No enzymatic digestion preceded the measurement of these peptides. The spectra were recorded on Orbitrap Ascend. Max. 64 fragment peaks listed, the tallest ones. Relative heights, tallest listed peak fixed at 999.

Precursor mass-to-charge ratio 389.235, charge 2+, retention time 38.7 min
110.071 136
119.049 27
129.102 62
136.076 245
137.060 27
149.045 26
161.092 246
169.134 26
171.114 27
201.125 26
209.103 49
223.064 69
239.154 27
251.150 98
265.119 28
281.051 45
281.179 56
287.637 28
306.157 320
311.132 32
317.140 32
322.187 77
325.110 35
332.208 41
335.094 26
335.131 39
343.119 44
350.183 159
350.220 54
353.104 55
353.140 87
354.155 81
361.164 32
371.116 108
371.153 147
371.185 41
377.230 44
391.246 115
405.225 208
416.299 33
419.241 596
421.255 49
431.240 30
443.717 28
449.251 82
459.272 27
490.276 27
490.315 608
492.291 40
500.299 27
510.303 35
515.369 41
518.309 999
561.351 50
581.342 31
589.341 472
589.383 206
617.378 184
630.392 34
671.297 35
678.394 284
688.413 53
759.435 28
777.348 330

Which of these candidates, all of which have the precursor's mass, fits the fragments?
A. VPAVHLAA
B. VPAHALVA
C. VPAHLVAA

C (VPAHLVAA). For the b and y ions, the match counts are 6 for A, 6 for B and 8 for C.

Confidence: high
Fragment annotation:
mz,ion
110.071,imm(H)
161.092,y2
169.134,a2
306.157,int(PAH)
322.187,int(AHL)
350.220,int(HLV)
377.230,a4
405.225,b4
419.241,int(PAHL)
421.255,int(AHLV)
490.315,a5
500.299,b5-H2O
510.303,y5
518.309,b5
581.342,y6
589.383,a6
617.378,b6
678.394,y7
688.413,b7